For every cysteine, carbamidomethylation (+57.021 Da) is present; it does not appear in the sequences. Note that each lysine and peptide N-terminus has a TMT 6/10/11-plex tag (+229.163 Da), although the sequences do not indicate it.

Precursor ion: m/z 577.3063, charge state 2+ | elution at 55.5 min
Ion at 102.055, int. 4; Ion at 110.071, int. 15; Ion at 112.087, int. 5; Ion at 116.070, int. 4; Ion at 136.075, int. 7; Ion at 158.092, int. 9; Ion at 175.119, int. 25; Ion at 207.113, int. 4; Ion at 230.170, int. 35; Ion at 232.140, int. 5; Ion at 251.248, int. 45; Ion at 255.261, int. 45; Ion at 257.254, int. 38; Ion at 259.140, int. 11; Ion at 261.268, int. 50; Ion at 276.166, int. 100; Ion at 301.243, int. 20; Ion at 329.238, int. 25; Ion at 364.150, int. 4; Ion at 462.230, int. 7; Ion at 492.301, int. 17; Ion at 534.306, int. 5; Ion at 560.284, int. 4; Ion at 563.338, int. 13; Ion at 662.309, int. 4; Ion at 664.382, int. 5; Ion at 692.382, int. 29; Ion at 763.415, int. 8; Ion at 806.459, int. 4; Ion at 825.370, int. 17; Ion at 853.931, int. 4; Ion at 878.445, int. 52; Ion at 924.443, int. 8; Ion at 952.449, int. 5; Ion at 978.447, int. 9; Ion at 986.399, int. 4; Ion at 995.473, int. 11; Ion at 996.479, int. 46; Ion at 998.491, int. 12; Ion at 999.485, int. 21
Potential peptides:
- VYAEADTR	0.99
PTMs: only the fixed ones
Molecular formula: C47[13C]4H81N12[15N]O17
Calculated monoisotopic mass: 1152.5978 Da
Matched intensity: 54%
Cleavages seen: 7 of 7
Source protein: Phosphoacetylglucosamine mutase (MGAL_10B002635, A0A8B6DE11)
Order not shown by the fragments: none
Identified fragments: imm. E (102.055), imm. R-NH3 (112.087), imm. Y (136.075), y1-NH3 (158.092), y1 (175.119), cleaved tag (230.170), y2-NH3 (259.140), y2 (276.166), a1 (301.243), b1 (329.238), int. YAE (364.150), y4 (462.230), b2 (492.301), b3 (563.338), y6 (662.309), a4 (664.382), b4 (692.382), b5 (763.415), y7 (825.370), b6 (878.445)

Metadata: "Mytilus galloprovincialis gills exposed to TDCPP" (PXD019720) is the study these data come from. Species of origin: Mytilus galloprovincialis. Experimental condition: run type: fraction series; material: gills; mixed conditions: control, solvent control (acetone) and TDCPP 10 µg/L at 7 and 28 days; extract: high pH reversed-phase peptide fraction; fraction: fraction 1. The enzyme used for digestion was trypsin. These spectra were measured on LTQ Orbitrap Elite.